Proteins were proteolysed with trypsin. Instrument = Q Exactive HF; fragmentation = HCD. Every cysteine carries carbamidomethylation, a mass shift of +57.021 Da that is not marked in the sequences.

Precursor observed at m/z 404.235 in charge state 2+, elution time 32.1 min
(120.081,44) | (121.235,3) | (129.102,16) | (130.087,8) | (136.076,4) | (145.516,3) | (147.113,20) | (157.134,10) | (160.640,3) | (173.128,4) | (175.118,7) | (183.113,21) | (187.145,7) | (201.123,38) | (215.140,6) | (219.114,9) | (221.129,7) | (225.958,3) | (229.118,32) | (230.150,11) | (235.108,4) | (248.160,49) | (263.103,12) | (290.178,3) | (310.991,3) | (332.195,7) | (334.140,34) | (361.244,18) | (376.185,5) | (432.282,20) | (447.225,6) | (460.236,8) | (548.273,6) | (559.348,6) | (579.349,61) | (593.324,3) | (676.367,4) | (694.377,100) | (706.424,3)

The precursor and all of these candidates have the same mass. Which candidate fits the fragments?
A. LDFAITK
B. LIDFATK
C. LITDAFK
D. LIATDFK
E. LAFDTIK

LDFAITK, option A. The number of matched b and y ions is 10 for A, 3 for B, 2 for C, 2 for D and 6 for E.

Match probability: 0.99
Fragment ions: 147.113 -> y(1) +K, 248.160 -> y(2) +T, 361.244 -> y(3) +I, 432.282 -> y(4) +A, 579.349 -> y(5) +F, 290.178 -> y(5)++, 694.377 -> y(6) +D, 229.118 -> b(2) +LD, 376.185 -> b(3) +F, 447.225 -> b(4) +A, 129.102 -> y(1)-H2O, 130.087 -> y(1)-NH3, 230.150 -> y(2)-H2O, 676.367 -> y(6)-H2O, 201.123 -> a(2), 187.145 -> internal IT-CO, 215.140 -> internal IT, 219.114 -> internal FA, 235.108 -> internal DF-CO, 263.103 -> internal DF, 332.195 -> internal FAI, 334.140 -> internal DFA, 120.081 -> Imm-F